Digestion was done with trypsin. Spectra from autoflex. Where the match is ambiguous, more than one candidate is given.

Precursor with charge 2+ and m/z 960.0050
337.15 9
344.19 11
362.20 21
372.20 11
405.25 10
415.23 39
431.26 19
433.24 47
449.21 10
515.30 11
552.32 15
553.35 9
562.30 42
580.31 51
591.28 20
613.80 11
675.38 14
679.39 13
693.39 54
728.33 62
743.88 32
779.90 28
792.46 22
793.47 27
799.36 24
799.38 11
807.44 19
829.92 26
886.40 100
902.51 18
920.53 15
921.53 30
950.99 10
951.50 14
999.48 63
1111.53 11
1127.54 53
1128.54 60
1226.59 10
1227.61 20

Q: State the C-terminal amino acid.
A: K (lysine).

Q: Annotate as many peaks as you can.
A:
886.40: y8
999.48: y9
728.33: y6
1128.54: y10 isotope
693.39: b6
1127.54: y10
580.31: b5
433.24: b4
562.30: b5-H2O
415.23: b4-H2O
743.88: y13^2+
829.92: b15^2+
792.46: b7
591.28: y5
431.26: int. AFLV
902.51: b8-H2O
920.53: b8
951.50: prec-NH3^2+
675.38: b6-H2O
799.38: y7
344.19: b3-H2O
613.80: y11^2+
405.25: a4
950.99: prec-H2O^2+
1226.59: y11

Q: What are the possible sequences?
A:
1. FLTAFLVQISAHSDQNK: 0.99

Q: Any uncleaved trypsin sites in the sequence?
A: There are none.

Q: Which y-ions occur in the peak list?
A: y5, y6, y7, y8, y9, y10, y11 and y13.